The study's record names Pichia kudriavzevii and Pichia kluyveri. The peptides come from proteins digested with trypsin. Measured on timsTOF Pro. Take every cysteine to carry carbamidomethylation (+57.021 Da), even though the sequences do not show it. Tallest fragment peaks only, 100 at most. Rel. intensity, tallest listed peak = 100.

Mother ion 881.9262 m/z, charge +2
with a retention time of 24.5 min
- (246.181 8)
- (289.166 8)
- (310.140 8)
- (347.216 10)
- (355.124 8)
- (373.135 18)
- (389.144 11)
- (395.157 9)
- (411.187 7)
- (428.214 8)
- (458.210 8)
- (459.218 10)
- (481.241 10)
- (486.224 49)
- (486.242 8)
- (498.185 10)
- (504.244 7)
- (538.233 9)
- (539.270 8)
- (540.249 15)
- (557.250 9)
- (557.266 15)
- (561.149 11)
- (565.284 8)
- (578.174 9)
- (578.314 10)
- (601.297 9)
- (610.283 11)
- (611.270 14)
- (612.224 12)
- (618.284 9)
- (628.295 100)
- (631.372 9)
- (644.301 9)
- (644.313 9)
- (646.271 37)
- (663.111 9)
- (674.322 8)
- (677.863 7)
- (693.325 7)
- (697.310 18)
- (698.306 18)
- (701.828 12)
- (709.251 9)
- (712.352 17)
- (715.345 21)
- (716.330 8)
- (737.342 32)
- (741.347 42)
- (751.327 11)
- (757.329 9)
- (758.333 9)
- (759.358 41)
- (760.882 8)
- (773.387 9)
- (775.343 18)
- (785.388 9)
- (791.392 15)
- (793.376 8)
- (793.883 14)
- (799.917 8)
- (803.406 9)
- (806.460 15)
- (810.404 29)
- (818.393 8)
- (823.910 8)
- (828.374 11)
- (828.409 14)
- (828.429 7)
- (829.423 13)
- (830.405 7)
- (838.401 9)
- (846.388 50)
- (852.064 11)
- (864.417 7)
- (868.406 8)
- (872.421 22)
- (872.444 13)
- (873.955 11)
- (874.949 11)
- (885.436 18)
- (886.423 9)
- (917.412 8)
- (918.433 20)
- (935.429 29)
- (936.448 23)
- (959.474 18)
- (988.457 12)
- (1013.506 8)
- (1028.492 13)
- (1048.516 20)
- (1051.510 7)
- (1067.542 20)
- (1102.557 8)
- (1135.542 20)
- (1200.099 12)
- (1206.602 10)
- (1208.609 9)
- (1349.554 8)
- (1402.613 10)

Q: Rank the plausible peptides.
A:
  EENIAASLGSLDSDAISA (99%)

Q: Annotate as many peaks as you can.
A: b3-18 (355.124), b3 (373.135), int. ENIA (428.214), b4 (486.224), b5 (557.250), b6-18 (610.283), b6-17 (611.270), b6 (628.295), b7-18 (697.310), b7-17 (698.306), y8 (791.392), b8-18 (810.404), b8 (828.409), b9-17 (868.406), b9 (885.436), y10-18 (917.412), y10 (935.429), y11 (1048.516), b11-18 (1067.542), y12 (1135.542), y13 (1206.602), b14 (1402.613)

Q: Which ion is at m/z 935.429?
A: The ion at m/z 935.429 is y10, corresponding to the last 10 residues (GSLDSDAISA), charge 1+.

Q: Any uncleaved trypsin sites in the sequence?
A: Zero missed sites.

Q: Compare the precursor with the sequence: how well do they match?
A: Theory gives m/z 881.9207; the error is then +6.2 ppm.